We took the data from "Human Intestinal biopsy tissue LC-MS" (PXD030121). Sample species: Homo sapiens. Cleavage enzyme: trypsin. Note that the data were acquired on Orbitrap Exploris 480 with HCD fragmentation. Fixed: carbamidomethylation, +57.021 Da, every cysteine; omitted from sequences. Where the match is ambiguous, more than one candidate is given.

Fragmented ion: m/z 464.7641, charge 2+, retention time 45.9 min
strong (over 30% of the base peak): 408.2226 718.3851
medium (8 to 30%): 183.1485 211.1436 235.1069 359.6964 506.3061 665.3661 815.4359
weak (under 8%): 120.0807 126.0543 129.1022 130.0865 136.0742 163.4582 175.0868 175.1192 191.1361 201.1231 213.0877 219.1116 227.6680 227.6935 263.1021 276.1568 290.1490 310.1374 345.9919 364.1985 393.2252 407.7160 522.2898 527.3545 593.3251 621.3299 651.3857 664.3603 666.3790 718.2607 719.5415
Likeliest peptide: IPPDLFAR
ID confidence: 0.99
Mods: none
Monoisotopic mass: 927.5178 Da
Mass error: -4.5 ppm
Intensity explained: 82%
Bond coverage: 6 of 7
Protein: Transcription elongation factor A protein 1 (TCEA1, P23193)
Organism: Homo sapiens
Peptide ends: one end was not made by the enzyme
Residues whose order the peaks leave open: F6-A7
Matched peaks: 175.1192 y1 | 393.2252 y3 | 506.3061 y4 | 621.3299 y5 | 718.3851 y6 | 359.6964 y6(2+) | 815.4359 y7 | 408.2226 y7(2+) | 211.1436 b2 | 665.3661 b6-H2O | 183.1485 a2 | 213.0877 internal PD | 219.1116 internal FA | 310.1374 internal PPD | 120.0807 immonium F